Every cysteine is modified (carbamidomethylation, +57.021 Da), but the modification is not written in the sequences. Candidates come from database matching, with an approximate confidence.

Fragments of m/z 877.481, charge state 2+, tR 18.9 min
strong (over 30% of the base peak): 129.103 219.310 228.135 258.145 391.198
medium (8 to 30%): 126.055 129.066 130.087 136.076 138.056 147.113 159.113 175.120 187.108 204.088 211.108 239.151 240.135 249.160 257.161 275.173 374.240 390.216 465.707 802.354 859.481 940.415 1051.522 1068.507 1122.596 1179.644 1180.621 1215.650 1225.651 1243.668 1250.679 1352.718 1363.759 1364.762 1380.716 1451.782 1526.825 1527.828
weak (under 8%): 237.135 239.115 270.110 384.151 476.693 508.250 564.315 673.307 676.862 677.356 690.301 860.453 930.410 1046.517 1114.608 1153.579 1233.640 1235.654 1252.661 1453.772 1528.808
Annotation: 147.113 = y1 +K; 275.173 = y2 +Q; 374.240 = y3 +V; 1179.644 = y10; 1250.679 = y11 +A; 1363.759 = y12 +I; 1526.825 = y13 +Y; 228.135 = b2 +VQ; 391.198 = b3 +Y; 859.481 = b8; 1243.668 = b11 +PWT; 1380.716 = b12 +H; 129.103 = y1-H2O; 130.087 = y1-NH3; 257.161 = y2-H2O; 258.145 = y2-NH3; 1233.640 = y11-NH3; 211.108 = b2-NH3; 1225.651 = b11-H2O; 1352.718 = a12; 129.066 = internal AG; 237.135 = internal HV; 239.115 = internal TH; 136.076 = immonium Y; 1364.762 = y12 iso1; 1527.828 = y13 iso1
Rank 1: VQYIAGARPWTHVQK
Match probability: 0.99
Modified residues: none; Formula: C81H124N24O20; Explained intensity: 57%; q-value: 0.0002; Protein's organism: Saccharomyces cerevisiae; Neutral mass: 1752.947 Da

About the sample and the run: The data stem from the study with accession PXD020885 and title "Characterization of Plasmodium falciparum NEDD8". The sample was sourced from Saccharomyces cerevisiae. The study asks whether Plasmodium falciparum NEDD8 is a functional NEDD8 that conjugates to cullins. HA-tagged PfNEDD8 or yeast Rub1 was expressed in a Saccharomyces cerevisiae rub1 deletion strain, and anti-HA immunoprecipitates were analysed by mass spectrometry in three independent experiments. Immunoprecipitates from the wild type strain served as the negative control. Recorded for this sample: strain: BY4741; material: anti-HA immunoprecipitate of cell lysate; genotype: rub1 deletion expressing HA-tagged P. falciparum NEDD8; treatment: anti-HA immunoprecipitation; medium: YPD; extract: in-gel tryptic digest. Proteolysis: trypsin. Note that the data were acquired on Q Exactive HF with HCD fragmentation.